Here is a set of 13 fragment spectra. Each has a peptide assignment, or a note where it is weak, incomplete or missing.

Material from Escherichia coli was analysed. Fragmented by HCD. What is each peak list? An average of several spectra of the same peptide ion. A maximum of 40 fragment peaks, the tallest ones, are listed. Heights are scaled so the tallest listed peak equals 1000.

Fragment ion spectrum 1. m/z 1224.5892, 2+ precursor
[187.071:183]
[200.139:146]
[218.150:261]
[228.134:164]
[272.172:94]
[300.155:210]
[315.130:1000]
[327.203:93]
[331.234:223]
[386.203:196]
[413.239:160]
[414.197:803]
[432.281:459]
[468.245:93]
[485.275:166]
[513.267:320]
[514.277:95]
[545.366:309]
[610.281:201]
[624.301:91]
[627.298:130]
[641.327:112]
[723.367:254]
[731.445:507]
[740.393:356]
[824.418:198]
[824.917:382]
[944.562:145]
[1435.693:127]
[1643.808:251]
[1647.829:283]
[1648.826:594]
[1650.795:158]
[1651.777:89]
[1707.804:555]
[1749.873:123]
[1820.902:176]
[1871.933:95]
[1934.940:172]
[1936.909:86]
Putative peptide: GEQVVN(deam)IGSQDM(ox)NDNVWLTLAK (98%)
Ions assigned: 218.150 (y2), 331.234 (y3), 432.281 (y4), 545.366 (y5), 731.445 (y6), 944.562 (y8), 1435.693 (y12), 1650.795 (y14), 1707.804 (y15), 1820.902 (y16), 187.071 (b2), 315.130 (b3), 414.197 (b4), 513.267 (b5), 200.139 (y2-H2O), 1643.808 (y15-CH4SO), 1871.933 (y17-CH4SO), 610.281 (b6-H2O), 723.367 (b7-H2O), 386.203 (a4), 485.275 (a5), 228.134 (QV internal), 327.203 (QVV internal), 514.277 (b5 isotope), 1651.777 (y14 isotope)

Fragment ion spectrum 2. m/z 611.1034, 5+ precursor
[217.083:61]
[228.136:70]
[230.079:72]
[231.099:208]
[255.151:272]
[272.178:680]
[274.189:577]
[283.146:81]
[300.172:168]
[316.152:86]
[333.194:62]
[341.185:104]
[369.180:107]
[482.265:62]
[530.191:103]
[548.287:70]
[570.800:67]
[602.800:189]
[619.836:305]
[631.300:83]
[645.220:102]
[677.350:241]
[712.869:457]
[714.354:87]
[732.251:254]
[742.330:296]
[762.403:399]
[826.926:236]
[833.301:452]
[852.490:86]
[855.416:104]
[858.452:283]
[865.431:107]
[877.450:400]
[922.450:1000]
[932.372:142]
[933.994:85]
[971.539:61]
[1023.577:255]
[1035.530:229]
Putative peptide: FAHSNGQLNDTLTEVADGTLRDLGHDVR (90%)
Ions assigned: 274.189 (y2), 619.836 (y11++), 677.350 (y12++), 712.869 (y13++), 762.403 (y14++), 826.926 (y15++), 877.450 (y16++), 933.994 (y17++), 742.330 (b7), 855.416 (b8), 283.146 (y5-H2O++)

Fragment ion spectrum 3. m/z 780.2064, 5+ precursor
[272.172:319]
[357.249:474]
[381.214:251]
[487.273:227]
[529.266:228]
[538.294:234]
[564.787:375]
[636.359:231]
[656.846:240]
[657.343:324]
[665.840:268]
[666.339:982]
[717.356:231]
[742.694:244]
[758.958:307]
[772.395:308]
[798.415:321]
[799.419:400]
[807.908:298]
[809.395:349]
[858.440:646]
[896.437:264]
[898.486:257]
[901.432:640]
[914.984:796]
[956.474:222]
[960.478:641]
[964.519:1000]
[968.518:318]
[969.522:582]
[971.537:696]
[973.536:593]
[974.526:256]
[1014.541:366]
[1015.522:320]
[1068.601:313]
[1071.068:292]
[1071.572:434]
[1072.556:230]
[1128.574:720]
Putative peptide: FETERPSLPAIALN(deam)TDNVVLTAIANDRLHDEVYAK (50%); or FETERPSLPAIALNTDN(deam)VVLTAIANDRLHDEVYAK (35%)
Ions assigned (first sequence): 381.214 (y3), 772.395 (y13++), 807.908 (y14++), 858.440 (y15++), 914.984 (y16++), 964.519 (y17++), 1071.068 (y19++), 960.478 (b8), 529.266 (b9++), 1128.574 (b10), 564.787 (b10++), 656.846 (b12++), 956.474 (y8-H2O), 657.343 (b12++ isotope), 1071.572 (y19++ isotope)

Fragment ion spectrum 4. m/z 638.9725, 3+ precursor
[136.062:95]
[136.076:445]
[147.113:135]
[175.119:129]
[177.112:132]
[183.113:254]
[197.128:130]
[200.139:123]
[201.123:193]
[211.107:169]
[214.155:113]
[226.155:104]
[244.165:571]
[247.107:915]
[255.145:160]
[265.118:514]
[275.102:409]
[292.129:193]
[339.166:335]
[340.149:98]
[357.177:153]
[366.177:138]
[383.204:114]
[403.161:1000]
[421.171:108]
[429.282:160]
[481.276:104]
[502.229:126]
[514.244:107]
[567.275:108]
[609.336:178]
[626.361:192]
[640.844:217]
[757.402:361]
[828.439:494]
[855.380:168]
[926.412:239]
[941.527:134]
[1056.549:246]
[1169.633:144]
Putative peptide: EYQVQLDIAMQS(ph)GKPK (99%)
Ions assigned: 147.113 (y1), 244.165 (y2), 429.282 (y4), 855.380 (y7), 926.412 (y8), 421.171 (b3), 226.155 (y2-H2O), 626.361 (y6-H3PO4), 757.402 (y7-H3PO4), 828.439 (y8-H3PO4), 941.527 (y9-H3PO4), 1056.549 (y10-H3PO4), 1169.633 (y11-H3PO4), 275.102 (b2-H2O), 403.161 (b3-H2O), 502.229 (b4-H2O), 265.118 (a2), 292.129 (YQ internal), 357.177 (QLD internal), 136.076 (Imm-Y)

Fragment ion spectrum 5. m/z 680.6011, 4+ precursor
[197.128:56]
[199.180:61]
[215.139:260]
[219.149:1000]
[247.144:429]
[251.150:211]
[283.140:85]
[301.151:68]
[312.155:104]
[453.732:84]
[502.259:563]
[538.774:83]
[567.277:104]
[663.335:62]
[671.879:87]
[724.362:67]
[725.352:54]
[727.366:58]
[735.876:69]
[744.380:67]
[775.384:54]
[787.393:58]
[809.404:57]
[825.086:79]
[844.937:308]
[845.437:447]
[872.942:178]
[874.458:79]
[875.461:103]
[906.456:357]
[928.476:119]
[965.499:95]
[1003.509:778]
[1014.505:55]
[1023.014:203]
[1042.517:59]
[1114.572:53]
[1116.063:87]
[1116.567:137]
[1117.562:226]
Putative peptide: FVLESVN(deam)GKPVTSDKNPPEISFGEK (99%)
Ions assigned: 567.277 (y5), 809.404 (y7), 906.456 (y8), 453.732 (y8++), 1003.509 (y9), 502.259 (y9++), 1117.562 (y10), 724.362 (y13++), 872.942 (y16++), 965.499 (y18++), 1023.014 (y19++), 1116.063 (y21++), 744.380 (y21+++), 787.393 (y22+++), 825.086 (y23+++), 247.144 (b2), 663.335 (y6-NH3), 928.476 (y17-NH3++), 1014.505 (y19-NH3++), 219.149 (a2), 197.128 (PV internal), 301.151 (N(deam)GK internal), 1116.567 (y21++ isotope)

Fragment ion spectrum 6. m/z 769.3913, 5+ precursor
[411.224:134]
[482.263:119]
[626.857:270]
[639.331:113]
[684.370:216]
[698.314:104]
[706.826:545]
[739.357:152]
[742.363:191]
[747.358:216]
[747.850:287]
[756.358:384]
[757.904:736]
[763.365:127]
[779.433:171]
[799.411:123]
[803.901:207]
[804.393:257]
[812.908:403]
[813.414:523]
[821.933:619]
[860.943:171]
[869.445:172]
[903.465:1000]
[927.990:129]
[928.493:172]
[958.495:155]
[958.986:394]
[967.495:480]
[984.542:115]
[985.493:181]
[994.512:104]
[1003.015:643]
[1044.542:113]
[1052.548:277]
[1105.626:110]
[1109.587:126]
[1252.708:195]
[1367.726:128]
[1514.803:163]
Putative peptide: FTN(deam)TSGFAN(deam)KTQDVLLVAQYQFDFGLRPSIAYTK (90%)
Ions assigned: 411.224 (y3), 482.263 (y4), 779.433 (y7), 1252.708 (y11), 626.857 (y11++), 1367.726 (y12), 684.370 (y12++), 1514.803 (y13), 757.904 (y13++), 821.933 (y14++), 903.465 (y15++), 967.495 (y16++), 1003.015 (y17++), 1052.548 (y18++), 813.414 (y14-NH3++), 958.495 (y16-H2O++), 958.986 (y16-NH3++)

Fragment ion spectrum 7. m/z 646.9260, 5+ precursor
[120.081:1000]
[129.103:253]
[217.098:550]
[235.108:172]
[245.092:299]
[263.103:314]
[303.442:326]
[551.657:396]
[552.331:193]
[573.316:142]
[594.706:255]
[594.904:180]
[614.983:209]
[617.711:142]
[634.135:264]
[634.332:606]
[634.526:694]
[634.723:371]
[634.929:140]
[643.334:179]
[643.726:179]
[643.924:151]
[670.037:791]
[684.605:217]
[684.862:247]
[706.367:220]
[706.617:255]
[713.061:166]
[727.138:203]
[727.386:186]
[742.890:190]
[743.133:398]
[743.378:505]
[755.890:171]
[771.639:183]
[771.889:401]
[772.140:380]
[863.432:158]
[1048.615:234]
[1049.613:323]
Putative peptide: FDFSHNEAM(ox)KPEEIRAVEDLVNAQIRR (60%)
Ions assigned: 551.657 (y14+++), 670.037 (y17+++), 263.103 (b2), 863.432 (b22+++), 245.092 (b2-H2O), 235.108 (a2), 634.135 (precursor-CH4SO^5), 643.334 (precursor-H2O^5), 120.081 (Imm-F), 634.332 (precursor-CH4SO^5 isotope), 634.526 (precursor-CH4SO^5 2nd isotope), 634.723 (precursor-CH4SO^5 3rd isotope)

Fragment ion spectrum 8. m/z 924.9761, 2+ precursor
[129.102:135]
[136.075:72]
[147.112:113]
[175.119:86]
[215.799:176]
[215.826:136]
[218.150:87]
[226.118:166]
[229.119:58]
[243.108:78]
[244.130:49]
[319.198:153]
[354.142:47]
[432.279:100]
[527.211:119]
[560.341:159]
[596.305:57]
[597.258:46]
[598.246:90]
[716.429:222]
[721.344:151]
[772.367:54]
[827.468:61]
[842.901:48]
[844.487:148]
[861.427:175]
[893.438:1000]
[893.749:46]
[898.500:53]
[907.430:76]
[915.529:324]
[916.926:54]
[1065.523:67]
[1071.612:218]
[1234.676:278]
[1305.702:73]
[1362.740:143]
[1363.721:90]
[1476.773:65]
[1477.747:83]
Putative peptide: GDNIN(deam)GAYKAQGVQLTAK (70%); or GDN(deam)INGAYKAQGVQLTAK (20%)
Ions assigned (first sequence): 147.112 (y1), 218.150 (y2), 319.198 (y3), 432.279 (y4), 560.341 (y5), 716.429 (y7), 844.487 (y8), 915.529 (y9), 129.102 (y1-H2O), 827.468 (y8-NH3), 898.500 (y9-NH3), 136.075 (Imm-Y)

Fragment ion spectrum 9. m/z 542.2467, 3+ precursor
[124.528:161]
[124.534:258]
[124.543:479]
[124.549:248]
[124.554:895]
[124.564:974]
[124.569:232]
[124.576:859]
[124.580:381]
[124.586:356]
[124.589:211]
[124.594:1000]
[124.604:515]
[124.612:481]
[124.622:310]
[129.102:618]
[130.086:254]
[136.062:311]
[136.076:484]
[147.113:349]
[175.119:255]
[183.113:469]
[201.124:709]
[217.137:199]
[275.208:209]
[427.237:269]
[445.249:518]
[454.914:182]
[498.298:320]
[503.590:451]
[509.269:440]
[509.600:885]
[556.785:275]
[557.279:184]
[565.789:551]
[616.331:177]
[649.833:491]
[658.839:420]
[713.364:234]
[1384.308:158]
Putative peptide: EVHIEGY(ph)TPEDKK (50%); or EVHIEGYT(ph)PEDKK (40%)
Ions assigned (first sequence): 147.113 (y1), 275.208 (y2), 616.331 (y5), 129.102 (y1-H2O), 130.086 (y1-NH3), 201.124 (a2), 509.600 (precursor-H3PO4+++), 136.076 (Imm-Y)

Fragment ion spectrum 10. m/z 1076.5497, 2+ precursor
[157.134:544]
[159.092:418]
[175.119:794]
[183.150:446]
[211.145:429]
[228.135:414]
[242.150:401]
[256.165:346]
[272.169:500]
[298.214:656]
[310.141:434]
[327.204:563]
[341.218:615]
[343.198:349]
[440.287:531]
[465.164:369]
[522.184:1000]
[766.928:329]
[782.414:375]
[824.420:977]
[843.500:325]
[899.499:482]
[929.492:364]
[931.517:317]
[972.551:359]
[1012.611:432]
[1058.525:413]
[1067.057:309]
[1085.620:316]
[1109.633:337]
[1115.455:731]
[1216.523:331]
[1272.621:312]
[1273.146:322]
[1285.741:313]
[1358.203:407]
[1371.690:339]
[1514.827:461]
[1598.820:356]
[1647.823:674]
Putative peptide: FN(deam)N(deam)FINDSLLEGAIDALKR (85%)
Ions assigned: 175.119 (y1), 843.500 (y8), 972.551 (y9), 1085.620 (y10), 1285.741 (y12), 1514.827 (y14)

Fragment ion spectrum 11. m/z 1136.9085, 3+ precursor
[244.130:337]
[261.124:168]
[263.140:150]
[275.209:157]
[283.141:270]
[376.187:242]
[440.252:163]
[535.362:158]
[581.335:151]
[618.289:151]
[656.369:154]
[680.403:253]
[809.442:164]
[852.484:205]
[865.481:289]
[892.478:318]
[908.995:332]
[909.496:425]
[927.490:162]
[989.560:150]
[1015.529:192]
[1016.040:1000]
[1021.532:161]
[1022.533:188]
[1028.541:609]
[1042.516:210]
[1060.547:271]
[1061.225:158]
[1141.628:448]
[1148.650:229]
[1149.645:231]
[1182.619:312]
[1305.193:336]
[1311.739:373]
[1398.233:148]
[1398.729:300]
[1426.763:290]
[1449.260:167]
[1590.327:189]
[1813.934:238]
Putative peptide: ETPNATWPVHAVITNSTYDGLLYNTDFIKK (90%)
Ions assigned: 275.209 (y2), 535.362 (y4), 865.481 (y7), 1028.541 (y8), 1141.628 (y9), 1311.739 (y11), 656.369 (y11++), 1426.763 (y12), 1305.193 (y23++), 1398.233 (y24++), 1398.729 (b13-H2O), 283.141 (PNA internal), 376.187 (DFI internal)

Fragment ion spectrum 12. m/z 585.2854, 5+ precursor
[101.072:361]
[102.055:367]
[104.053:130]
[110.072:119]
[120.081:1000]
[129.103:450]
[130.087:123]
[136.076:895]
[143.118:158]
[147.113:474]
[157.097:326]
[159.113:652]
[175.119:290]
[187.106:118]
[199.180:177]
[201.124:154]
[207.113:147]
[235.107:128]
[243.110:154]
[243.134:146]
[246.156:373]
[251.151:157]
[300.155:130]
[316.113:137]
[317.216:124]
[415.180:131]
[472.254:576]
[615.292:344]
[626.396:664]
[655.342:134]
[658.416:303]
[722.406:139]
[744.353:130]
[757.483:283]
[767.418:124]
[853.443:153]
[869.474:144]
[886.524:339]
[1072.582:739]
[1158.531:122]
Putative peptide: FAIIDAVN(deam)GEEYLSGLAEC(cam)FHLPEAR (90%)
Ions assigned: 175.119 (y1), 246.156 (y2), 472.254 (y4), 722.406 (y6), 869.474 (y7), 1158.531 (y9), 615.292 (y10++), 300.155 (IDA internal), 316.113 (GEE internal), 102.055 (Imm-E), 110.072 (Imm-H), 120.081 (Imm-F), 136.076 (Imm-Y)

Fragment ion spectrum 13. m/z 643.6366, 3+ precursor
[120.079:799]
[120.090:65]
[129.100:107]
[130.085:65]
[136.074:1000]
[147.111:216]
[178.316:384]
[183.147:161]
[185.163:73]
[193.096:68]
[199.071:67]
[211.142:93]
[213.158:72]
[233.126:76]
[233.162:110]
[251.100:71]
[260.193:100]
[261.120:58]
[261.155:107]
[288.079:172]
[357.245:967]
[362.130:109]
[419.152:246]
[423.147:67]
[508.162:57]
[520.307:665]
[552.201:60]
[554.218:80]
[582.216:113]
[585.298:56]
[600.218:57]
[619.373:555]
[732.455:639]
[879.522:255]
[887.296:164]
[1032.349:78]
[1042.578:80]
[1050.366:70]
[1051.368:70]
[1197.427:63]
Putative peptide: ESYGYN(deam)GDYFLVYPIK (99%)
Ions assigned: 147.111 (y1), 260.193 (y2), 357.245 (y3), 520.307 (y4), 619.373 (y5), 732.455 (y6), 879.522 (y7), 1042.578 (y8), 600.218 (b5), 887.296 (b8), 1050.366 (b9), 1197.427 (b10), 129.100 (y1-H2O), 130.085 (y1-NH3), 199.071 (b2-H2O), 362.130 (b3-H2O), 419.152 (b4-H2O), 582.216 (b5-H2O), 1032.349 (b9-H2O), 183.147 (PI-CO internal), 185.163 (LV-CO internal), 211.142 (PI internal), 213.158 (LV internal), 233.126 (YP-CO internal), 233.162 (FL-CO internal), 251.100 (SY internal), 261.120 (YP internal), 261.155 (FL internal), 288.079 (N(deam)GD internal), 120.079 (Imm-F), 136.074 (Imm-Y), 1051.368 (b9 isotope)